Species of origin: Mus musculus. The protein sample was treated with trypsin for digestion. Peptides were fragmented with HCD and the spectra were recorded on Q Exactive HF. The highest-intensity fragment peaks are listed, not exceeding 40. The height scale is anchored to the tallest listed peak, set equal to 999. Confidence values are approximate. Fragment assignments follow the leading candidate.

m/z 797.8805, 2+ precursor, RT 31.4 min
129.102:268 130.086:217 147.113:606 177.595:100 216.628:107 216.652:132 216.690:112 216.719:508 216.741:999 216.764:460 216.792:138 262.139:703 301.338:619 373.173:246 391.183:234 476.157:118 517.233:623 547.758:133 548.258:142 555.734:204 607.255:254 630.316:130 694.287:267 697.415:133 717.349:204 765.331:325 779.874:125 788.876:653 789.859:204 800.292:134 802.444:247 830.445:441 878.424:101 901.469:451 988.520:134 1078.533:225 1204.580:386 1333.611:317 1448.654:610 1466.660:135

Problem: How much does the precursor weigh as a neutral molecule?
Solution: 1593.746 Da; that is (m/z − 1.00728) times 2.

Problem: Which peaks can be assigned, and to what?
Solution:
y1-H2O 129.102
y1-NH3 130.086
y1 147.113
y2 262.139
y3-H2O 373.173
y3 391.183
b5 517.233
y5 607.255
b6 630.316
y6 694.287
b7 717.349
y7 765.331
prec-H2O²⁺ 788.876
a8 802.444
b8 830.445
y8 878.424
b9 901.469
b10 988.520
y10 1078.533
b12 1204.580
b13 1333.611
b14 1448.654

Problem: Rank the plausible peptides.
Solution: {"RASSDLSIASSEEDK": "secure"}

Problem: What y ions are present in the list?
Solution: y1, y2, y3, y5, y6, y7, y8 and y10.